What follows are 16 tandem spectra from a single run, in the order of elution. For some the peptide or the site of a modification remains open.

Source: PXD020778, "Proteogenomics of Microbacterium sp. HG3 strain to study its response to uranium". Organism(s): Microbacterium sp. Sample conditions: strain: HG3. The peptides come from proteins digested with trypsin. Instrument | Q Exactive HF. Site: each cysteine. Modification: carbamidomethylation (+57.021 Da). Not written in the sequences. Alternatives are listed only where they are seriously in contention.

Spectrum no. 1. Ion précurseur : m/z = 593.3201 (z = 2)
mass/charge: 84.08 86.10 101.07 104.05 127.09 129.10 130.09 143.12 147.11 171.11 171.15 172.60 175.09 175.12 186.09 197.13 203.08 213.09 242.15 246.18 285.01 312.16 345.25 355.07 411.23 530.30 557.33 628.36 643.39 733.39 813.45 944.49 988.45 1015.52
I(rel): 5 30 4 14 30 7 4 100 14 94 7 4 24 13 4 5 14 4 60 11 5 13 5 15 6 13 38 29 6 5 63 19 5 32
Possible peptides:
  AVAMGQAPDVVK (prob. 0.99)
Monoisotopic mass: 1184.6223 Da
Error: +2.8 ppm
Backbone bonds with an ion: 8 of 11
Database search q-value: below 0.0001
Identified fragments: immonium K-NH3 84.08, immonium Q 101.07, immonium M 104.05, y(1)-H2O 129.10, y(1)-NH3 130.09, a(2) 143.12, y(1) 147.11, b(2) 171.11, internal AM-CO 175.09, internal GQ 186.09, internal AM 203.08, internal PD 213.09, b(3) 242.15, y(2) 246.18, internal PDV 312.16, y(3) 345.25, internal PDVV 411.23, y(5) 557.33, y(6) 628.36, y(8) 813.45, y(9) 944.49, y(10) 1015.52

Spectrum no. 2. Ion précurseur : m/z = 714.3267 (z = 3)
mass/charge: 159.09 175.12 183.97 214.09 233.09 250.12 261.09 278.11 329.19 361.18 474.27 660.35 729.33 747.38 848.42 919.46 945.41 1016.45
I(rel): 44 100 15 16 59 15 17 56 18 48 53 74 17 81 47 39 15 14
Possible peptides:
  YNPPHGGPADTDATSWIADR (prob. 0.90)
Monoisotopic mass: 2139.9610 Da
Error: -1.3 ppm
Backbone bonds with an ion: 7 of 19
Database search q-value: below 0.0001
Identified fragments: immonium W 159.09, y(1) 175.12, a(2) 250.12, b(2)-NH3 261.09, b(2) 278.11, y(3) 361.18, y(4) 474.27, y(5) 660.35, y(14)-H2O++ 729.33, y(6) 747.38, y(8) 919.46

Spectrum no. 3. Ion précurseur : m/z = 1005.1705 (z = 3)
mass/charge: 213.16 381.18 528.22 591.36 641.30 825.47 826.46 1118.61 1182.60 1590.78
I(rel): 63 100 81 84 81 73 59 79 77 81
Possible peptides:
  VLLHQPHGGFGGTSSDIQTQAQLIM(ox)SM(ox)K (prob. 0.90)
Monoisotopic mass: 3012.4797 Da
Error: +3.3 ppm
Backbone bonds with an ion: 8 of 27
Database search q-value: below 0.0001
From protein: ATP-dependent Clp protease proteolytic subunit (NMQ05_07515, A0ACD4B9Y4)
Identified fragments: b(2) 213.16, y(3) 381.18, y(4) 528.22, b(5) 591.36, y(5) 641.30, b(7) 825.47, y(10) 1182.60, b(16) 1590.78

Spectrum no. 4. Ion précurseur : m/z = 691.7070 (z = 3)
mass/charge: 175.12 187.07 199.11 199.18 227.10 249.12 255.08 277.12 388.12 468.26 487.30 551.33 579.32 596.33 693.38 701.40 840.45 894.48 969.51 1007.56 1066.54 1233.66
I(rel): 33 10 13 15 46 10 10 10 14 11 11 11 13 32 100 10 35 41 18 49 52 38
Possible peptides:
  LINTHPAFLPEFPGAHGVR (prob. 0.90)
Monoisotopic mass: 2072.0956 Da
Error: +1.7 ppm
Backbone bonds with an ion: 8 of 18
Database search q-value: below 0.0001
From protein: Phosphoribosylglycinamide formyltransferase (purN, A0ACD4B9G1)
Identified fragments: y(1) 175.12, internal PE-CO 199.11, a(2) 199.18, internal PE 227.10, internal EF-CO 249.12, internal EF 277.12, y(4) 468.26, a(5) 551.33, b(5) 579.32, y(6) 596.33, y(7) 693.38, y(8) 840.45, b(8) 894.48, b(9) 1007.56, y(10) 1066.54, b(11) 1233.66

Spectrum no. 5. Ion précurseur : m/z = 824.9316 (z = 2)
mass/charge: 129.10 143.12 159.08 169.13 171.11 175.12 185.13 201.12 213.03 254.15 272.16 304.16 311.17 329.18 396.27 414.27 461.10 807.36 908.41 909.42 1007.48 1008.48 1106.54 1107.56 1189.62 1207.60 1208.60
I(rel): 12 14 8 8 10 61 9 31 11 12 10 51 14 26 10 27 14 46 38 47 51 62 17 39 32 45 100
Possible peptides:
  GLTGITVVTPSGFDER (prob. 0.99)
Monoisotopic mass: 1647.8468 Da
Error: +1.1 ppm
Backbone bonds with an ion: 10 of 15
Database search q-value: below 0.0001
Identified fragments: a(2) 143.12, internal TG 159.08, b(2) 171.11, y(1) 175.12, internal TV 201.12, b(3)-H2O 254.15, b(3) 272.16, y(2) 304.16, b(4)-H2O 311.17, b(4) 329.18, y(7) 807.36, y(8) 908.41, y(9) 1007.48, y(9) iso1 1008.48, y(10) 1106.54, y(11) 1207.60

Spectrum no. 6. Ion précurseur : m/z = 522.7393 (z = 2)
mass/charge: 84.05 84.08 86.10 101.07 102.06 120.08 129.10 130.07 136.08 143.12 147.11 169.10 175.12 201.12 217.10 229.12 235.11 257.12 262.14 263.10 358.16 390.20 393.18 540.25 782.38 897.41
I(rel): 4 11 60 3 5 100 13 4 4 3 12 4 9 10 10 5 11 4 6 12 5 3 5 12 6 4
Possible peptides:
  FDLEFMDK (prob. 0.99)
Monoisotopic mass: 1043.4634 Da
Error: +0.6 ppm
Backbone bonds with an ion: 6 of 7
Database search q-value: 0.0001
Identified fragments: immonium E-H2O 84.05, immonium K-NH3 84.08, immonium L/I 86.10, immonium E 102.06, immonium F 120.08, y(1)-H2O 129.10, y(1) 147.11, internal DL-CO 201.12, internal DL 229.12, a(2) 235.11, y(2) 262.14, b(2) 263.10, internal LEF 390.20, y(3) 393.18, y(4) 540.25, y(6) 782.38, y(7) 897.41

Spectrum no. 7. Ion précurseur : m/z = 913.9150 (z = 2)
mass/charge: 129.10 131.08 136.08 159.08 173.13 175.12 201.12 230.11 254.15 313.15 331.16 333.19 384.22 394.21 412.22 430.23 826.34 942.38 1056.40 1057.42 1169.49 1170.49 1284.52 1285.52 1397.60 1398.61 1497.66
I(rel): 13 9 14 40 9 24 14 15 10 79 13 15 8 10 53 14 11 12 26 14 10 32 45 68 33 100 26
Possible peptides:
  SAATVIDLDDAFCDSAR (prob. 0.99)
Monoisotopic mass: 1825.8152 Da
Error: +0.1 ppm
Backbone bonds with an ion: 10 of 16
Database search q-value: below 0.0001
Identified fragments: a(2) 131.08, b(2) 159.08, internal TV-CO 173.13, y(1) 175.12, internal TV 201.12, b(3) 230.11, b(4)-H2O 313.15, b(4) 331.16, y(3) 333.19, b(5)-H2O 412.22, b(5) 430.23, y(7) 826.34, y(9) 1056.40, y(10) 1169.49, y(11) 1284.52, y(11) iso1 1285.52, y(12) 1397.60

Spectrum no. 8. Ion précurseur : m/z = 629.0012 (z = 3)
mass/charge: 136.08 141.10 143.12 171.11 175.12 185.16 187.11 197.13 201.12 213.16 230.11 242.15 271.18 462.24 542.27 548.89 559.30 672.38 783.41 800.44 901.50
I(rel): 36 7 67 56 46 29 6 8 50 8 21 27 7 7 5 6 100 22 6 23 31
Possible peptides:
  AVAAGVDADTLTQIPTWR (prob. 0.90)
Monoisotopic mass: 1883.9741 Da
Error: +4.1 ppm
Backbone bonds with an ion: 8 of 17
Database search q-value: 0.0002
Identified fragments: a(2) 143.12, b(2) 171.11, y(1) 175.12, internal TQ 230.11, b(3) 242.15, y(3) 462.24, y(4)-NH3 542.27, y(4) 559.30, y(5) 672.38, y(6)-NH3 783.41, y(6) 800.44, y(7) 901.50

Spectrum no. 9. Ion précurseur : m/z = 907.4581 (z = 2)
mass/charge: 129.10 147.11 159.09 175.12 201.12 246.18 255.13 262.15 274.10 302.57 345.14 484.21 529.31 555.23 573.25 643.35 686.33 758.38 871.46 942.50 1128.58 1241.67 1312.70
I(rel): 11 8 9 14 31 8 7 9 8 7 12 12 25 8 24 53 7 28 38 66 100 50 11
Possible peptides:
  EVSDAALWALDNPGISR (prob. 0.99)
Monoisotopic mass: 1812.9006 Da
Error: +0.6 ppm
Backbone bonds with an ion: 10 of 16
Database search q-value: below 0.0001
Identified fragments: immonium W 159.09, y(1) 175.12, a(2) 201.12, y(2) 262.15, internal SDA 274.10, internal SDAA 345.14, b(5)-H2O 484.21, y(5) 529.31, b(6)-H2O 555.23, b(6) 573.25, y(6) 643.35, b(7) 686.33, y(7) 758.38, y(8) 871.46, y(9) 942.50, y(10) 1128.58, y(11) 1241.67, y(12) 1312.70

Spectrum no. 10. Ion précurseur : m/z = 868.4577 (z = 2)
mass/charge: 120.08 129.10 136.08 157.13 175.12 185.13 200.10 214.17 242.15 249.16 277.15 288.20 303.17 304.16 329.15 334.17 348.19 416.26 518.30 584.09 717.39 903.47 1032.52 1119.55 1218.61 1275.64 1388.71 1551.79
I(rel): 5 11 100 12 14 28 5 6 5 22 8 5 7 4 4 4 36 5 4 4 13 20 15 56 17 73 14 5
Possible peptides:
  ALYIGVSEWTAEQLR (prob. 0.99)
Monoisotopic mass: 1734.8941 Da
Error: +3.9 ppm
Backbone bonds with an ion: 11 of 14
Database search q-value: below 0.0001
Identified fragments: immonium Y 136.08, a(2) 157.13, y(1) 175.12, b(2) 185.13, internal QL 242.15, y(2) 288.20, internal AEQ 329.15, b(3) 348.19, y(3) 416.26, b(5) 518.30, y(6) 717.39, y(7) 903.47, y(8) 1032.52, y(9) 1119.55, y(10) 1218.61, y(11) 1275.64, y(12) 1388.71, y(13) 1551.79

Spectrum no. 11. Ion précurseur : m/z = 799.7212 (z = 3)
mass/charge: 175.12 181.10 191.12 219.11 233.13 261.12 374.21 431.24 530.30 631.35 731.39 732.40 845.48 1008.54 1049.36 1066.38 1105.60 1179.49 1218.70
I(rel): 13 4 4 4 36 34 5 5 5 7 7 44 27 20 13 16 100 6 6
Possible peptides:
  FADACDANSGGILPYITTVNAAR (prob. 0.99)
Monoisotopic mass: 2396.1431 Da
Error: -0.5 ppm
Backbone bonds with an ion: 11 of 22
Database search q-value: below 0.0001
Identified fragments: y(1) 175.12, a(2) 191.12, b(2) 219.11, internal PY-CO 233.13, internal PY 261.12, internal LPY 374.21, y(4) 431.24, y(5) 530.30, y(6) 631.35, y(7) 732.40, y(8) 845.48, y(9) 1008.54, b(11)-NH3 1049.36, b(11) 1066.38, y(10) 1105.60, b(12) 1179.49, y(11) 1218.70

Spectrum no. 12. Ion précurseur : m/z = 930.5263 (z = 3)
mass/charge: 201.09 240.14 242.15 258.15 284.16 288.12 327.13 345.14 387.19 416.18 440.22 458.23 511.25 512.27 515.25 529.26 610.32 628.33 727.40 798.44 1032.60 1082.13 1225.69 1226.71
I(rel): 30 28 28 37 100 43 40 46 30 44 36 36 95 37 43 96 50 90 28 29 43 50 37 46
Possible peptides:
  LGSEAAVVALGAVVNGRPVVVVATNEAAR (prob. 0.90)
Monoisotopic mass: 2788.5559 Da
Error: +0.4 ppm
Backbone bonds with an ion: 8 of 28
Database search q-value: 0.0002
Identified fragments: internal EA 201.09, b(3)-H2O 240.14, internal AAV 242.15, b(3) 258.15, internal SEA 288.12, internal TNE-H2O 327.13, internal TNE 345.14, b(4) 387.19, internal ATNE 416.18, b(5)-H2O 440.22, b(5) 458.23, b(6)-H2O 511.25, b(6) 529.26, b(7)-H2O 610.32, b(7) 628.33, b(8) 727.40, b(9) 798.44, y(12) 1225.69

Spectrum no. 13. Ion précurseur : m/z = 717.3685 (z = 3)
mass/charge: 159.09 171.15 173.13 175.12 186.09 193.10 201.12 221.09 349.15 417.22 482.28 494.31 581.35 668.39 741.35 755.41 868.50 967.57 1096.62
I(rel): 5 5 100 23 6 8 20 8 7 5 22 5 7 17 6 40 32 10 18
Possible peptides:
  SIQGYLGDGYEVLSSVGHIR (prob. 0.90)
Monoisotopic mass: 2149.0804 Da
Error: +1.5 ppm
Backbone bonds with an ion: 9 of 19
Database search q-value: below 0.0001
Identified fragments: a(2) 173.13, y(1) 175.12, internal QG 186.09, internal GY-CO 193.10, b(2) 201.12, internal GY 221.09, internal QGY 349.15, y(4) 482.28, y(5) 581.35, y(6) 668.39, y(7) 755.41, y(8) 868.50, y(9) 967.57, y(10) 1096.62

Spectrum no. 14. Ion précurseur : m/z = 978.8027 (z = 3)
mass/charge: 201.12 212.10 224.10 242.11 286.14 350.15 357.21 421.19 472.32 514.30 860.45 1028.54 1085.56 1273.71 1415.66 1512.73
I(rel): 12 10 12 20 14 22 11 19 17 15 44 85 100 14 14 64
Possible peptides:
  YWAAQGGPVEQYAPGSWGPASADDLLAR with an M+1 precursor (prob. 0.65)
  YWAAEGGPVEQYAPGSWGPASADDLLAR (prob. 0.25)
Identified fragments (best match): internal GGP 212.10, internal PGS-H2O 224.10, internal PGS 242.11, b(2) 350.15, b(3) 421.19, y(4) 472.32, y(8) 860.45, y(10) 1028.54, y(11) 1085.56, y(14) 1415.66, y(15) 1512.73

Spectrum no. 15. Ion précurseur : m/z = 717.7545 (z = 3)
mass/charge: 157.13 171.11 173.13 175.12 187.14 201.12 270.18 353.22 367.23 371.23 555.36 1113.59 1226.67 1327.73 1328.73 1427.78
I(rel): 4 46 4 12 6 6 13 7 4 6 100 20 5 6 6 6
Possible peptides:
  AVVTLGTLADRLTGIDPGILR (prob. 0.90)
Monoisotopic mass: 2150.2423 Da
Error: -0.3 ppm
Backbone bonds with an ion: 5 of 20
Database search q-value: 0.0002
Identified fragments: b(2) 171.11, internal VT-CO 173.13, y(1) 175.12, internal VT 201.12, b(3) 270.18, b(4)-H2O 353.22, b(4) 371.23, y(5) 555.36

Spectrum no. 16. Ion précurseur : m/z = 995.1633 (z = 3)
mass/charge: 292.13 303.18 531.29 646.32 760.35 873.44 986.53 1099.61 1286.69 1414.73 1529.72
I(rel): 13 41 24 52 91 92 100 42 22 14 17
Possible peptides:
  STLMNVLYGLYQADEGEILLNDEVQR (prob. 0.90)
Monoisotopic mass: 2982.4645 Da
Error: +1.2 ppm
Backbone bonds with an ion: 9 of 25
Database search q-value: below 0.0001
Identified fragments: internal YQ 292.13, y(2) 303.18, y(4) 531.29, b(6) 646.32, y(6) 760.35, y(7) 873.44, y(8) 986.53, y(9) 1099.61, y(12) 1414.73, y(13) 1529.72